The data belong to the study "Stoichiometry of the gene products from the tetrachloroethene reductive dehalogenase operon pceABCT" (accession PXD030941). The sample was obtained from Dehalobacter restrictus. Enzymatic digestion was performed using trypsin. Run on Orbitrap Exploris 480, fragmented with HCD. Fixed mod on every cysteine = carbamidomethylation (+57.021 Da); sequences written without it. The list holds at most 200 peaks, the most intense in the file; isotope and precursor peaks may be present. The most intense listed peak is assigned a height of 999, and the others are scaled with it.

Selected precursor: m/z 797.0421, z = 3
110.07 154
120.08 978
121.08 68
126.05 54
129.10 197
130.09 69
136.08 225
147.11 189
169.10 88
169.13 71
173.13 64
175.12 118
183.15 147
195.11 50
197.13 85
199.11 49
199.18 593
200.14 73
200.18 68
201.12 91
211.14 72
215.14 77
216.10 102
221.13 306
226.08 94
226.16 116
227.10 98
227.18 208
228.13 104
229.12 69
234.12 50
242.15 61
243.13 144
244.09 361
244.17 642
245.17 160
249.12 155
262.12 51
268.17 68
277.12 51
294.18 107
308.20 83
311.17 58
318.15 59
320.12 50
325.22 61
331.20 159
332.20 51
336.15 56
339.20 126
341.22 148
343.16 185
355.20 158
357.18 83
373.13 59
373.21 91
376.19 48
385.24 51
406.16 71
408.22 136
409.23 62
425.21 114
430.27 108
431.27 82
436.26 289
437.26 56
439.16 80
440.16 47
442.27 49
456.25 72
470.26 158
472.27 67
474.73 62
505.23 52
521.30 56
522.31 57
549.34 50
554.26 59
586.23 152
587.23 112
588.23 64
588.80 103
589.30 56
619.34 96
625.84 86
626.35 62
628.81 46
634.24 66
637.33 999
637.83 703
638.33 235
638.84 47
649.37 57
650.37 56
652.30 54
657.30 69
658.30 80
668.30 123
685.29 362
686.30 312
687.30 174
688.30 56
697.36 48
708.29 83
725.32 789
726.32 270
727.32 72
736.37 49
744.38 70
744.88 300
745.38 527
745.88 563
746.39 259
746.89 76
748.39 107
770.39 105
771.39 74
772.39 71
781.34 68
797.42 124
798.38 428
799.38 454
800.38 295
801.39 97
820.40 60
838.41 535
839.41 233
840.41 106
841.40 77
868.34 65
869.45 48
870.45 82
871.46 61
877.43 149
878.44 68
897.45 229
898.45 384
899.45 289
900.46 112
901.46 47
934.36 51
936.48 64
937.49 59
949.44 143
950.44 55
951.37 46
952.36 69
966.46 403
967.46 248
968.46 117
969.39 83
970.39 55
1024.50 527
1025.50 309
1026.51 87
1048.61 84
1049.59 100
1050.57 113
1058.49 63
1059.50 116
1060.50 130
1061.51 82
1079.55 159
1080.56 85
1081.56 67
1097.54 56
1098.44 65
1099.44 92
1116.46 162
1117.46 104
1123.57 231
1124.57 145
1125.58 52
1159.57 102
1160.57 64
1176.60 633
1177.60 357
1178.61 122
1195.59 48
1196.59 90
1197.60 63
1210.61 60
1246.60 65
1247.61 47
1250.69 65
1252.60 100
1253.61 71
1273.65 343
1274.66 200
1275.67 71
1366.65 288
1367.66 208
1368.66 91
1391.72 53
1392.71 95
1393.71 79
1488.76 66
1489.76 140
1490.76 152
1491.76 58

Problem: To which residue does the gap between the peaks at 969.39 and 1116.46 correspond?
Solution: Gap 147.07: phenylalanine (F), residue mass 147.07.

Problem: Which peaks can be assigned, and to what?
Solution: immonium F at 120.08, immonium F 13C at 121.08, immonium Y at 136.08, y1 at 175.12, a2 at 221.13, b2 at 249.12, internal PPL at 308.20, b3-H2O at 318.15, b3 at 336.15, internal PLQ at 339.20, internal NEE at 373.13, y3 at 425.21, internal PPLQ at 436.26, internal PPLQ 13C at 437.26, y8-H2O++ at 474.73, internal PPLQL at 549.34, y4 at 554.26, y10++ at 588.80, y10++ 13C at 589.30, y11-NH3++ at 628.81, y11++ at 637.33, y11++ 13C at 637.83, y11++ 13C2 at 638.33, y11++ 13C3 at 638.84, y5 at 668.30, b6-H2O at 708.29, y6 at 725.32, y6 13C at 726.32, y7-H2O at 820.40, y7 at 838.41, y7 13C at 839.41, y7 13C2 at 840.41, y7 13C3 at 841.40, y8-NH3 at 949.44, y8-NH3 13C at 950.44, b8-NH3 at 952.36, y8 at 966.46, y8 13C at 967.46, y8 13C2 at 968.46, b8 at 969.39, b8 13C at 970.39, y9 at 1079.55, y9 13C at 1080.56, y9 13C2 at 1081.56, b9-NH3 at 1099.44, b9 at 1116.46, b9 13C at 1117.46, y10-NH3 at 1159.57, y10-NH3 13C at 1160.57, y10 at 1176.60, y10 13C at 1177.60, y10 13C2 at 1178.61, y11 at 1273.65, y11 13C at 1274.66, y11 13C2 at 1275.67

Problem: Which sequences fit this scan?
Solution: TFSFNEENFPPLQLGNESYR
Confidence in the match: confident, 99%
Probable co-eluting peptide: IINEVFEEFVEPK (2+), giving y1 at 147.11, b2 at 227.18, y2 at 244.17, b3 at 341.22, y3 at 373.21, b4 at 470.26, y4 at 472.27, y5 at 619.34, y6 at 748.39, y7 at 877.43, y8 at 1024.50, y9 at 1123.57, y10 at 1252.60, y11 at 1366.65